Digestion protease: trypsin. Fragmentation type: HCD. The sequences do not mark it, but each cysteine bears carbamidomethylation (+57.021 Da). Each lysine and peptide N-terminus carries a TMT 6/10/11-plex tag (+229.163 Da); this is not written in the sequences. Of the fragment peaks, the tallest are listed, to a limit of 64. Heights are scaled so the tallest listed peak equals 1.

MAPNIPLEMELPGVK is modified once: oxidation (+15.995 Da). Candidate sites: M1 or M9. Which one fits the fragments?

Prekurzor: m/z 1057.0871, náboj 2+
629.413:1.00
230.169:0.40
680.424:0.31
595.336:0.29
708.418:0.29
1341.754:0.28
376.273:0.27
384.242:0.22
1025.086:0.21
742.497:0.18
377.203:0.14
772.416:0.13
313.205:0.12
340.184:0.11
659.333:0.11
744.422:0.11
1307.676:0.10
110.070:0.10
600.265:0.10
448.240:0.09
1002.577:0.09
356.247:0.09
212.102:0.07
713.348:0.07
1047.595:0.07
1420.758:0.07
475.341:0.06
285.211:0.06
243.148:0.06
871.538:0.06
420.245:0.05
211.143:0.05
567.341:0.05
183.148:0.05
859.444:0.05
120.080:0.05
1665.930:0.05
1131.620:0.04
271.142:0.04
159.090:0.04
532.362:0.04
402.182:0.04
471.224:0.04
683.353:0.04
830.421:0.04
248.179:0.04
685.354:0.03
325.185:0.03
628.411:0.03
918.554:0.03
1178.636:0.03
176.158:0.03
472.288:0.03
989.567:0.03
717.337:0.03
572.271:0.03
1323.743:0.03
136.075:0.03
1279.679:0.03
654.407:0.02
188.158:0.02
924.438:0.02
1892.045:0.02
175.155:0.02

The modification is on M1: M[+15.9949]APNIPLEMELPGVK. Evidence: b1 at 377.203, b5 at 772.416 and y10 at 1341.754. Fits M1. Does not fit M9.

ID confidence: 99%
Fragment ions: 376.273 [y1] | 475.341 [y2] | 532.362 [y3] | 629.413 [y4] | 742.497 [y5] | 871.538 [y6] | 1002.577 [y7] | 1131.620 [y8] | 1341.754 [y10] | 1665.930 [y13] | 377.203 [b1] | 448.240 [b2] | 659.333 [b4] | 772.416 [b5] | 1323.743 [y10-H2O] | 384.242 [b2-CH4SO] | 595.336 [b4-CH4SO] | 708.418 [b5-CH4SO] | 918.554 [b7-CH4SO] | 1047.595 [b8-CH4SO] | 1178.636 [b9-CH4SO] | 1307.676 [b10-CH4SO] | 1420.758 [b11-CH4SO] | 420.245 [a2] | 744.422 [a5] | 1025.086 [parent-CH4SO++] | 183.148 [int. IP-CO] | 211.143 [int. IP] | 212.102 [int. PN] | 325.185 [int. PNI] | 340.184 [int. PLE] | 471.224 [int. PLEM] | 600.265 [int. PLEME] | 713.348 [int. PLEMEL] | 230.169 [whole tag]